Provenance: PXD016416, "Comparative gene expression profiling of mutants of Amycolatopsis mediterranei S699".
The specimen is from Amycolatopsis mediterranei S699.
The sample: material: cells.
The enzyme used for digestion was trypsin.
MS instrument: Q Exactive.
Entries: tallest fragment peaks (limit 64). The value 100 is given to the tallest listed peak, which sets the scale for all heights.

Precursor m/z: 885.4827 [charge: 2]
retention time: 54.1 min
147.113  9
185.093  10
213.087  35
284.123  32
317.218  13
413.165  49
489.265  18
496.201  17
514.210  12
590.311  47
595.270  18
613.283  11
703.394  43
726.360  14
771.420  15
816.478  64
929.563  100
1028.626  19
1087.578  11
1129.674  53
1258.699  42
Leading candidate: LDPDAETVLLITGDGLK (very high, 99%)
Calculated monoisotopic mass: 1768.9458 Da; Source protein: Threonine synthase (RAM_34305, A0A9R0P324); Protein's organism: Amycolatopsis mediterranei; Measured neutral mass: 1768.951 Da
Annotation:
929.563  y9
816.478  y8
1129.674  y11
413.165  internal PDAE
590.311  y6
703.394  y7
213.087  internal DP
284.123  internal PDA
1028.626  y10
489.265  y5
771.420  y15^2
317.218  y3
514.210  internal PDAET
613.283  internal PDAETV
185.093  internal DP-CO
147.113  y1